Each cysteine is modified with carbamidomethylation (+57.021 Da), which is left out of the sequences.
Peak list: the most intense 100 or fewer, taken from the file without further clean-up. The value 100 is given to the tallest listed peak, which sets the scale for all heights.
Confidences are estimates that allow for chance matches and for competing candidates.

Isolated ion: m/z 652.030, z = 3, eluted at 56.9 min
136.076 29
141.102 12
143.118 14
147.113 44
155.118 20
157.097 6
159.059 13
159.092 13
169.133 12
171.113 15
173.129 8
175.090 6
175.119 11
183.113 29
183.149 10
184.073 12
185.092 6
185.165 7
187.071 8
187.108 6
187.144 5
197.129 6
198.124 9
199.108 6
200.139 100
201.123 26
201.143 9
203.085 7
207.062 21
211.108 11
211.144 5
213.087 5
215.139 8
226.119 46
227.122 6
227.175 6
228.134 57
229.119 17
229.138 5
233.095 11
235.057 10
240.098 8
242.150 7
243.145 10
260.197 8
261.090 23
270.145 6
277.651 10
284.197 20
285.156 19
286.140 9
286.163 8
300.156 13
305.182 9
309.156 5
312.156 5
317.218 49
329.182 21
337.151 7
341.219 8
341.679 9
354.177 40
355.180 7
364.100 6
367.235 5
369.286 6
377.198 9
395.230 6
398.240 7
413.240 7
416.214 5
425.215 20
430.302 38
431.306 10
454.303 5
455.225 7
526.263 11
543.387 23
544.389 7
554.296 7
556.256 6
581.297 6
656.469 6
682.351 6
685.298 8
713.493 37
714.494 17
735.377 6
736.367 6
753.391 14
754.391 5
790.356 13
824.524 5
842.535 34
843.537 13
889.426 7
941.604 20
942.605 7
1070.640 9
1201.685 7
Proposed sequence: NITPQQAMEVEGLLLGLK, probability 0.99
Mods: none
Elemental formula: C86H148N22O27S
Monoisotopic mass: 1953.0605 Da
Bonds covered: 15 of 17
Measured neutral mass: 1953.068 Da
Stretches of unproven order: N1-I2, P4-Q5
Fragment annotation:
a2: 200.139
b2: 228.134
y3: 317.218
y1: 147.113
PQQ internal: 354.177
y4: 430.302
y7: 713.493
y8: 842.535
y5: 543.387
b3: 329.182
y9: 941.604
GLL internal: 284.197
PQQA internal: 425.215
y7 iso1: 714.494
b7: 753.391
y8 iso1: 843.537
EGL internal: 300.156
b2-NH3: 211.108
y4 iso1: 431.306
y10: 1070.640
VEG internal: 286.140
a2 iso1: 201.143
PQQAME internal: 685.298
y2: 260.197
b5: 554.296
PQQ internal iso1: 355.180
y5 iso1: 544.389
y11: 1201.685
TPQQ internal: 455.225
EGLL internal: 413.240
y9 iso1: 942.605
b7-NH3: 736.367
b6: 682.351
PQQAM internal: 556.256
y6: 656.469
b7-H2O: 735.377
b3-NH3: 312.156
b2 iso1: 229.138
y8-H2O: 824.524
b7 iso1: 754.391

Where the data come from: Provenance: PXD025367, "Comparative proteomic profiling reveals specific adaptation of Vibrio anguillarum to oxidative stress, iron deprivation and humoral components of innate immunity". Experimental condition: organism: Vibrio anguillarum. Protein digestion was performed with trypsin. Instrument and fragmentation method: Q Exactive, HCD.